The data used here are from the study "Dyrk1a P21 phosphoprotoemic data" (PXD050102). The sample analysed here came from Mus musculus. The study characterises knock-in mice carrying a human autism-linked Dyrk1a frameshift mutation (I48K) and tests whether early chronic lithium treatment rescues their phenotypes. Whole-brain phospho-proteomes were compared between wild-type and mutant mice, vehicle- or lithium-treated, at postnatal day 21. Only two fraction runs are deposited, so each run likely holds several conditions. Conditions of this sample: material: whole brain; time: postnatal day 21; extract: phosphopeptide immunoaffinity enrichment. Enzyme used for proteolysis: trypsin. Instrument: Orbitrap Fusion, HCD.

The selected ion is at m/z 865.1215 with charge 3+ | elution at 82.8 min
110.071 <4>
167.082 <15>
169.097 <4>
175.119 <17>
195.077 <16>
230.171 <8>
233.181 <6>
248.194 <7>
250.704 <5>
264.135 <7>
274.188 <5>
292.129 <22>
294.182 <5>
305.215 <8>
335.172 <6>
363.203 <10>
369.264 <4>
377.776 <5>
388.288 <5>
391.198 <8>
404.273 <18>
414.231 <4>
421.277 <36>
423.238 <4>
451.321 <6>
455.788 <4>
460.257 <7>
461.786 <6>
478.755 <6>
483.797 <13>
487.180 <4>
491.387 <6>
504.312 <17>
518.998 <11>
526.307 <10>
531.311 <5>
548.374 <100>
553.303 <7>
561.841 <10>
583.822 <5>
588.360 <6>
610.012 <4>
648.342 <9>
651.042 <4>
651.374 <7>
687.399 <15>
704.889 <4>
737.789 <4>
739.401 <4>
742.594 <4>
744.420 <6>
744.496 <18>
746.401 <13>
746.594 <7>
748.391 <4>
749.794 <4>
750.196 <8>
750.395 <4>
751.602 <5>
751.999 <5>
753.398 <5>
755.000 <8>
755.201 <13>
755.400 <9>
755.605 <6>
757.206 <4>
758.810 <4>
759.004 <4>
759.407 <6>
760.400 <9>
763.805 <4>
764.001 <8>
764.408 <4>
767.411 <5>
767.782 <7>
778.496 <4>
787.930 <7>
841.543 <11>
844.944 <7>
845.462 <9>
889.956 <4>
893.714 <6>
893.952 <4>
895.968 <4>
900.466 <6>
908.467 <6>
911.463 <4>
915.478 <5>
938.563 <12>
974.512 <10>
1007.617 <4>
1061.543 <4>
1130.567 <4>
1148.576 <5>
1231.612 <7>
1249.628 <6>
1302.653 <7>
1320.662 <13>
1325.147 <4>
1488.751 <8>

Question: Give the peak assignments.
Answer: int PPV = 294.182, cleaved tag = 305.215, y5++ = 421.277, y1+ = 451.321, y6-H3PO4++ = 455.788, y7-H3PO4++ = 504.312, b2+ = 531.311, y2+ = 548.374, y7++ = 553.303, y9-H3PO4++ = 588.360, b4+ = 687.399, b5+ = 744.420, y4+ = 744.496, y5+ = 841.543, b6+ = 845.462, b7+ = 974.512, y7-H3PO4+ = 1007.617, b8+ = 1061.543, b9-H2O+ = 1130.567, b9+ = 1148.576, b10-H2O+ = 1231.612, b10+ = 1249.628, b11-H2O+ = 1302.653, b11+ = 1320.662, b13+ = 1488.751

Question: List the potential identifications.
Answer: (tmtpro)-PEGVGTESSTAPAPS(ph)PPVPK(tmtpro), 0.99